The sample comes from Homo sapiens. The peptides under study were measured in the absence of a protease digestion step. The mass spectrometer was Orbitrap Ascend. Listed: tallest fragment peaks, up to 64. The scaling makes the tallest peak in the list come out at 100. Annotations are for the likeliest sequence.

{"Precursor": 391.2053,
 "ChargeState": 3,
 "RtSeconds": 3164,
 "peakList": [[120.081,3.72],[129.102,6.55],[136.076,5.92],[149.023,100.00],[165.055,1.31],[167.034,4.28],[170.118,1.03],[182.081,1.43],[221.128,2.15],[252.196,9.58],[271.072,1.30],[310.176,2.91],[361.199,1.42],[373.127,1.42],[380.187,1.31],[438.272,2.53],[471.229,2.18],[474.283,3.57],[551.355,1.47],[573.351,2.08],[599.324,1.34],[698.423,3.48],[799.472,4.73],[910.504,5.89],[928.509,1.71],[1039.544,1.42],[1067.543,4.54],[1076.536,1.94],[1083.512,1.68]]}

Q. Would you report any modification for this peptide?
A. Modifications to report: none.

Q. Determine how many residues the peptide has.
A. Residues: 9.

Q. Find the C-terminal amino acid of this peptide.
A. That is tyrosine (Y).

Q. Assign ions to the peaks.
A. 182.081 = y1; 310.176 = y2; 438.272 = y3; 551.355 = y4; 698.423 = y5; 799.472 = y6; 928.509 = y7; 910.504 = y7-H2O; 1039.544 = y8-H2O; 120.081 = F immonium; 136.076 = Y immonium

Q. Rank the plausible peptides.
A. NEETFLKKY, high

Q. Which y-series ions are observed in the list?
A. y1, y2, y3, y4, y5, y6 and y7.

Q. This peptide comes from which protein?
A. Albumin (ALB, P02768), residues 154 to 162.

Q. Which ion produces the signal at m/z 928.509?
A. The signal at m/z 928.509 is annotated y7: the last 7 residues (ETFLKKY), charge 1+.